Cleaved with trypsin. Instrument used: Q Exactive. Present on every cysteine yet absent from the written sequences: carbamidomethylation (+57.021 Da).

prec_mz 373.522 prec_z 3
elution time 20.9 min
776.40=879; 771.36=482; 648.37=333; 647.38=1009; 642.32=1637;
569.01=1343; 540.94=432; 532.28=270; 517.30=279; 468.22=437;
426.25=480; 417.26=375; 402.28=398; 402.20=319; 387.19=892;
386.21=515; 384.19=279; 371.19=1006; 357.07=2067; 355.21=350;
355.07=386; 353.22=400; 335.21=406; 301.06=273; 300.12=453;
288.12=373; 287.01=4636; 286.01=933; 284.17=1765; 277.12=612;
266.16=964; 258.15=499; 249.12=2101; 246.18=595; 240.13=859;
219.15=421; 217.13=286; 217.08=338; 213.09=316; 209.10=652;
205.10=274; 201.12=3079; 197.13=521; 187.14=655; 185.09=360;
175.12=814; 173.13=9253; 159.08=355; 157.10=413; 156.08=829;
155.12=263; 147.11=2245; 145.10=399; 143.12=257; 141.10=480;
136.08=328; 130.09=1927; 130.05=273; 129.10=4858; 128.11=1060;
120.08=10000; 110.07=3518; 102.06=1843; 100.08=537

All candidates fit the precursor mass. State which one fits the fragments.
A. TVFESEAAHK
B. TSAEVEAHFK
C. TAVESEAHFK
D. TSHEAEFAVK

Candidate A: TVFESEAAHK.

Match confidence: near certain, 99%
Fragment annotation: 147.11: y1 | 284.17: y2 | 355.21: y3 | 426.25: y4 | 642.32: y6 | 771.36: y7 | 201.12: b2 | 129.10: y1-H2O | 130.09: y1-NH3 | 266.16: y2-H2O | 173.13: a2 | 209.10: internal AH | 217.08: internal ES | 249.12: internal FE-CO | 277.12: internal FE | 288.12: internal SEA | 102.06: Imm-E | 110.07: Imm-H | 120.08: Imm-F